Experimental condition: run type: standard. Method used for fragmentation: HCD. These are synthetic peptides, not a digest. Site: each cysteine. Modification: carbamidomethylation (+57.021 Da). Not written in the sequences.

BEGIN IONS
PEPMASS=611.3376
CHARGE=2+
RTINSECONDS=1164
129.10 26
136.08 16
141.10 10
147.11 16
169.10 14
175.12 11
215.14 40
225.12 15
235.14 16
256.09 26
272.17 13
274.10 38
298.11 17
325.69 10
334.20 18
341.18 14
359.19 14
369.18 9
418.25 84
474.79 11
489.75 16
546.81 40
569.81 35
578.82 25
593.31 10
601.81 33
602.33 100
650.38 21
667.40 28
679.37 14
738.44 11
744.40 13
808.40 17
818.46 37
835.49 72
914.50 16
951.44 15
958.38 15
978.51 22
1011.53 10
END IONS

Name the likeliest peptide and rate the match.
EGSLPAPAARPR, probability 0.99

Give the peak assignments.
internal PA-CO 141.10
internal PA 169.10
y1+ 175.12
b3-H2O+ 256.09
y2+ 272.17
b3+ 274.10
y6-NH3++ 325.69
y6++ 334.20
b4-H2O+ 369.18
y8++ 418.25
y9++ 474.79
y11++ 546.81
precursor-H2O++ 602.33
y6-NH3+ 650.38
y6+ 667.40
y7+ 738.44
y8-NH3+ 818.46
y8+ 835.49